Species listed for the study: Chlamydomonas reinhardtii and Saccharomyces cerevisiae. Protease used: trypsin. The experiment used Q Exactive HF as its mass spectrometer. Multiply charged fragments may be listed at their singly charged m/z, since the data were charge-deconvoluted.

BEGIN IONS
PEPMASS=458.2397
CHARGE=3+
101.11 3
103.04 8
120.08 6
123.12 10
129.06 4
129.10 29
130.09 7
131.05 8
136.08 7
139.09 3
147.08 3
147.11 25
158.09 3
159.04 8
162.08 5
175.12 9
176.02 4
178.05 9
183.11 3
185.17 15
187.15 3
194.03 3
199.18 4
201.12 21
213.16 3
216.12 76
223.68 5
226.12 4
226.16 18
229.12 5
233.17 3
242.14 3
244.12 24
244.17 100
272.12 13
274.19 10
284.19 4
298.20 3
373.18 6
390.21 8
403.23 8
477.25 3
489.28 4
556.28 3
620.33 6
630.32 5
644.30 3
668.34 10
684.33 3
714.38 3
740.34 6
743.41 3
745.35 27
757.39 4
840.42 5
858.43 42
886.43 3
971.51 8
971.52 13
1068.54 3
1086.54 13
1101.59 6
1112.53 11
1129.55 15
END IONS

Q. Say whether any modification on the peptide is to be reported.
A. Yes, it has carbamylation on the N-terminus.

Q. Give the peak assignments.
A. 147.11 is y1 +K, 244.17 is y2 +P, 1101.59 is y9, 159.04 is b1 +(+43.01)-D, 272.12 is b2 +L, 757.39 is b6, 886.43 is b7 +E, 1129.55 is b9 +KD, 129.10 is y1-H2O, 130.09 is y1-NH3, 226.16 is y2-H2O, 1112.53 is b9-NH3, 556.28 is b9-H2O++, 131.05 is a1, 858.43 is a7, 101.11 is imm. K

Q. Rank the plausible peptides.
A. (+43.01)-DLLTRDEKDPK
Match confidence: 85%
Close rivals: none found

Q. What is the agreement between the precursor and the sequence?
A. The m/z should be 458.2404 in theory, so the error is -1.6 ppm.

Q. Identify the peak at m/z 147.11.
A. m/z 147.11 corresponds to y1, i.e. the last residue (K), charge 1+.